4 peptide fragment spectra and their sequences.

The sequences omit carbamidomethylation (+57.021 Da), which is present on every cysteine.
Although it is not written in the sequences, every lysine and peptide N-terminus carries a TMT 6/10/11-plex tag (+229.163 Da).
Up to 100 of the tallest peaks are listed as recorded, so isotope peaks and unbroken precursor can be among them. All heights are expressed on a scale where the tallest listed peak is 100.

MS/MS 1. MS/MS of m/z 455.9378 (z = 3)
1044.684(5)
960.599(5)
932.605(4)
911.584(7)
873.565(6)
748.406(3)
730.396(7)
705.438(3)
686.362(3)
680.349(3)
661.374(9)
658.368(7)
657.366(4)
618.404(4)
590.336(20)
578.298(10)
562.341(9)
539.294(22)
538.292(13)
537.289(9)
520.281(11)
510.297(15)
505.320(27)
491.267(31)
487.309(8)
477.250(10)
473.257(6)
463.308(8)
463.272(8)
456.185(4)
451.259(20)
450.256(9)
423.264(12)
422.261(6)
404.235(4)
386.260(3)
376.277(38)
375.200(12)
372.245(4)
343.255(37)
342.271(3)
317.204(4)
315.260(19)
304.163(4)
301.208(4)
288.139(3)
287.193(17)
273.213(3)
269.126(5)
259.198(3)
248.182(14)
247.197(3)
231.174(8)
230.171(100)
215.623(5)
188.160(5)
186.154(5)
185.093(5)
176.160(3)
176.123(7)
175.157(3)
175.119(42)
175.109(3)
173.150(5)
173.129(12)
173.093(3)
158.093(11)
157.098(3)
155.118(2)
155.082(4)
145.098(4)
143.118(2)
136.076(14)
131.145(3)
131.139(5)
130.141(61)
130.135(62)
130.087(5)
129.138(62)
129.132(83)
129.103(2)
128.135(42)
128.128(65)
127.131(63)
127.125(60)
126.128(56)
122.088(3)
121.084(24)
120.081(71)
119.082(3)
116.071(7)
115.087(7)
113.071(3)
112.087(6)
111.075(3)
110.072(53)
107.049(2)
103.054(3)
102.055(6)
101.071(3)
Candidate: SSSVASLEK, probability 0.99
Annotated peaks:
y1+	376.277
y2+	505.320
y3+	618.404
y4+	705.438
b1+	317.204
b2+	404.235
b3+	491.267
b4+	590.336
b5+	661.374
b6+	748.406
y2-H2O+	487.309
b3-H2O+	473.257
b6-H2O+	730.396
a3+	463.272
a4+	562.341
Imm-E	102.055
intact tag	230.171
reporter ion	126.128
reporter ion	127.125
reporter ion	127.131
reporter ion	128.128
reporter ion	128.135
reporter ion	129.132
reporter ion	129.138
reporter ion	130.135
reporter ion	130.141
reporter ion	131.139
reporter ion	131.145
intact tag M+1	231.174

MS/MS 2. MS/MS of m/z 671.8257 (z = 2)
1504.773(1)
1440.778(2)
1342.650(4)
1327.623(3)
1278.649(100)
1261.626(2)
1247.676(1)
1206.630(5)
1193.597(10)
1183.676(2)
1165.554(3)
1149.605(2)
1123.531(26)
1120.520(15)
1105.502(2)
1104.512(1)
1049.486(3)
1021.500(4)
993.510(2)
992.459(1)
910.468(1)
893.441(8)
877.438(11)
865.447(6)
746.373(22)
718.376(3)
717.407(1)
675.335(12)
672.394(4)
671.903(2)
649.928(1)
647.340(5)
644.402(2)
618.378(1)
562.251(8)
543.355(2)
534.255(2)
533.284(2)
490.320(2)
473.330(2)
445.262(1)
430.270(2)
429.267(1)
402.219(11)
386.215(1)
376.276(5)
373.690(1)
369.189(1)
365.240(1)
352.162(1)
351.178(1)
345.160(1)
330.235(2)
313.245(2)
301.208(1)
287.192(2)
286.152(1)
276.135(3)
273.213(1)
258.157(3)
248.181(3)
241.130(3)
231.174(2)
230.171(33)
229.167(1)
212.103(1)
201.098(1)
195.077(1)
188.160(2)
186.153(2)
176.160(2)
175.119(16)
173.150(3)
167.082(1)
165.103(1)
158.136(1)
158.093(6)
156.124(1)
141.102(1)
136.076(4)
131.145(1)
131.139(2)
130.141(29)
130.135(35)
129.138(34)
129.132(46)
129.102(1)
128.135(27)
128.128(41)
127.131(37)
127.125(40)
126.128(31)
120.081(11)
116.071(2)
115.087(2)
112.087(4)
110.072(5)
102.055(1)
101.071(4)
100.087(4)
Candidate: GDCLAFQM[Oxidation]R, probability 0.99
Annotated peaks:
y1+	175.119
b1+	287.192
b2+	402.219
b3+	562.251
b4+	675.335
b5+	746.373
b6+	893.441
b7+	1021.500
y1-NH3+	158.093
y2-CH4SO+	258.157
y3-CH4SO+	386.215
y4-CH4SO+	533.284
y6-CH4SO+	717.407
y7-CH4SO+	877.438
y8-CH4SO+	992.459
a3+	534.255
a4+	647.340
a5+	718.376
a6+	865.447
a7+	993.510
p+	1342.650
int CLA	345.160
Imm-Q	101.071
Imm-R-NH3	112.087
Imm-F	120.081
intact tag	230.171
reporter ion	126.128
reporter ion	127.125
reporter ion	127.131
reporter ion	128.128
reporter ion	128.135
reporter ion	129.132
reporter ion	129.138
reporter ion	130.135
reporter ion	130.141
reporter ion	131.139
reporter ion	131.145
intact tag M+1	231.174

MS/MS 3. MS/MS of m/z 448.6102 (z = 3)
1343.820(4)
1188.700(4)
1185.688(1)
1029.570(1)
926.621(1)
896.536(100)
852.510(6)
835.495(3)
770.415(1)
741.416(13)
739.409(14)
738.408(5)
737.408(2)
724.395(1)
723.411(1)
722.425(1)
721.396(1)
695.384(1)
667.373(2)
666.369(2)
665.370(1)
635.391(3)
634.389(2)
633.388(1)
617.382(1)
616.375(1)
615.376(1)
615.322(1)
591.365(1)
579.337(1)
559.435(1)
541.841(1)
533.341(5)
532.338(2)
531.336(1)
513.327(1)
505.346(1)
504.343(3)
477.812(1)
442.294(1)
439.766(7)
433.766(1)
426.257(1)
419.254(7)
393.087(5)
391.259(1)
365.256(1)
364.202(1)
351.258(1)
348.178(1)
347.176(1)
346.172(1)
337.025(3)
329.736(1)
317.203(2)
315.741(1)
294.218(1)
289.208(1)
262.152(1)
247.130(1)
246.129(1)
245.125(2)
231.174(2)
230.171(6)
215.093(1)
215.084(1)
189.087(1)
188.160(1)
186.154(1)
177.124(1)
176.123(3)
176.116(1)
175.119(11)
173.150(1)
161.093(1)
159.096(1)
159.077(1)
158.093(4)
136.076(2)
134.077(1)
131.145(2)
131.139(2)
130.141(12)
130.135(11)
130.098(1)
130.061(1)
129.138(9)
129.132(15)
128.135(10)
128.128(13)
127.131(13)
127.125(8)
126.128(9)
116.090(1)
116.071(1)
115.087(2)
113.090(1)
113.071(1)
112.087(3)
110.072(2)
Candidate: KAAPGAAGSR, probability 0.90
Annotated peaks:
y1+	175.119
y2+	262.152
y7+	615.322
b1++	294.218
b2++	329.736
b3++	365.256
b5++	442.294
b6++	477.812
b7++	513.327
b8++	541.841
y1-NH3+	158.093
y2-NH3+	245.125
a1+	559.435
p+	1343.820
Imm-R-NH3	112.087
intact tag	230.171
reporter ion	126.128
reporter ion	127.125
reporter ion	127.131
reporter ion	128.128
reporter ion	128.135
reporter ion	129.132
reporter ion	129.138
reporter ion	130.135
reporter ion	130.141
reporter ion	131.139
reporter ion	131.145
Imm-R-NH3 M+1	113.090
y1-NH3+ M+1	159.096
y1+ M+1	176.123
intact tag M+1	231.174
y2-NH3+ M+1	246.129

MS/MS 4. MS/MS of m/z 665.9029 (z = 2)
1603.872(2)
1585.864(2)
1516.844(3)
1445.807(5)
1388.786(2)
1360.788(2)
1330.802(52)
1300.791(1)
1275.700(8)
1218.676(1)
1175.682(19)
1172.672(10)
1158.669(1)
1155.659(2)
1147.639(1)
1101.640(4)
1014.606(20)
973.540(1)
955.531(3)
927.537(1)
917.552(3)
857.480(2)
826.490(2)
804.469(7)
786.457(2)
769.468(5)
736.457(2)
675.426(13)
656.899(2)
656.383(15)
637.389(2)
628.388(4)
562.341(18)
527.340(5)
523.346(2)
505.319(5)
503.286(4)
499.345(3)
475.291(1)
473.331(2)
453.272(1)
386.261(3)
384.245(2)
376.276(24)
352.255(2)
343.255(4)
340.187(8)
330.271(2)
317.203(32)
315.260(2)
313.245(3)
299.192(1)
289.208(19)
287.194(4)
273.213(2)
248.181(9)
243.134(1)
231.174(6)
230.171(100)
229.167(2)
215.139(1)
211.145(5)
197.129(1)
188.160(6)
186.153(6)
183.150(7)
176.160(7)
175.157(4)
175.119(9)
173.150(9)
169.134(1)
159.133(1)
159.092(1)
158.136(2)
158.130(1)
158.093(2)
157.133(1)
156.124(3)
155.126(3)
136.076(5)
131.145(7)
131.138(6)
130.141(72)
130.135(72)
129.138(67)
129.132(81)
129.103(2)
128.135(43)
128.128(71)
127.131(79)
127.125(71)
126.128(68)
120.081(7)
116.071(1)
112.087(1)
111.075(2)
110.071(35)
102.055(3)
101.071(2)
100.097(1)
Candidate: SPLELGEK, probability 0.99
Annotated peaks:
y1+	376.276
y2+	505.319
y3+	562.341
y4+	675.426
y5+	804.469
y6+	917.552
y7+	1014.606
b1+	317.203
b3+	527.340
b4+	656.383
b5+	769.468
b6+	826.490
b7+	955.531
y5-H2O+	786.457
a1+	289.208
a2+	386.261
a3+	499.345
a4+	628.388
a7+	927.537
p-H2O++	656.899
p+	1330.802
int PLE	340.187
int PLEL	453.272
Imm-E	102.055
intact tag	230.171
reporter ion	126.128
reporter ion	127.125
reporter ion	127.131
reporter ion	128.128
reporter ion	128.135
reporter ion	129.132
reporter ion	129.138
reporter ion	130.135
reporter ion	130.141
reporter ion	131.138
reporter ion	131.145
intact tag M+1	231.174

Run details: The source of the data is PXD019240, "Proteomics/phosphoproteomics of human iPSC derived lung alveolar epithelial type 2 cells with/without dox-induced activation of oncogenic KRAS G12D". The sample comes from Homo sapiens. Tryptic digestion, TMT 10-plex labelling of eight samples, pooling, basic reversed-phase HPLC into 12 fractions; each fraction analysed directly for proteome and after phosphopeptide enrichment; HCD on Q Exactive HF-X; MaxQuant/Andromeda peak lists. The proteins were cleaved with trypsin. Data acquired on Q Exactive HF-X. Charge deconvolution was applied to those fragments whose charge was readable.